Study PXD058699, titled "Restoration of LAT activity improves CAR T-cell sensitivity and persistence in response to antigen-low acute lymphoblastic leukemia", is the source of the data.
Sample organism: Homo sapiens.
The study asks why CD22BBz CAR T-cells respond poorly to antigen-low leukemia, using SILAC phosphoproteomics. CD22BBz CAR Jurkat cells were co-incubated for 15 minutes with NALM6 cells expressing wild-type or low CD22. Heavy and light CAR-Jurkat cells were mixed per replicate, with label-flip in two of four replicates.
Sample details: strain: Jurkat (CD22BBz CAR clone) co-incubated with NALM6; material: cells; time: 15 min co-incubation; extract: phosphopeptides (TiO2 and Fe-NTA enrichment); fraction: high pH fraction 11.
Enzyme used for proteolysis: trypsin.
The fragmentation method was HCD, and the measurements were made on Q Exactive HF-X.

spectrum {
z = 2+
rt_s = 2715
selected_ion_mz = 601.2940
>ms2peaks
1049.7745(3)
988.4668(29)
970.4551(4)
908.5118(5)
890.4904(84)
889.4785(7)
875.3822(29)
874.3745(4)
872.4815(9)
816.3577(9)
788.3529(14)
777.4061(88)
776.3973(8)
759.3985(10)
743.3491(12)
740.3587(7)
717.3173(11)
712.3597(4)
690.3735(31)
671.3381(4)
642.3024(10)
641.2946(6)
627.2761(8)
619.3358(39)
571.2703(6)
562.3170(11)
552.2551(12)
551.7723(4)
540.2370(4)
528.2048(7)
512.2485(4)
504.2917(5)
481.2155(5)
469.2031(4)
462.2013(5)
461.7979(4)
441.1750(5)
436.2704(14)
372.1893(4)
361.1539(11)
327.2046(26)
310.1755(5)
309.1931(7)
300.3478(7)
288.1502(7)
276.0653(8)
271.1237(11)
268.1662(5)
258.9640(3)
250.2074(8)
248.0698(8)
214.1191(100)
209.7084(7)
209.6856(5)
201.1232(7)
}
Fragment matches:
| m/z | ion |
|---|---|
| 250.2074 | y2 |
| 436.2704 | y4 |
| 717.3173 | y7 |
| 788.3529 | y8 |
| 875.3822 | y9 |
| 988.4668 | y10 |
| 214.1191 | b2 |
| 327.2046 | b3 |
| 562.3170 | y6-H3PO4 |
| 619.3358 | y7-H3PO4 |
| 690.3735 | y8-H3PO4 |
| 777.4061 | y9-H3PO4 |
| 890.4904 | y10-H3PO4 |
| 970.4551 | y10-H2O |
| 309.1931 | b3-H2O |
| 310.1755 | b3-NH3 |
| 201.1232 | int(LS) |
Match: NVLSAGGS(ph)GEVK(+4), very high
Chemical formula: C46H77[2H]4N14O21P
Calculated mass: 1200.5689 Da
Explained intensity: 67%
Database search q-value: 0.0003
Source protein: Serine/threonine-protein kinase Nek1 (NEK1, Q96PY6)
Location: 411-422
Organism: Homo sapiens
Observed mass: 1200.573 Da
Residues whose order the peaks leave open: N1-V2, G6-S8, G9-E10, V11-K12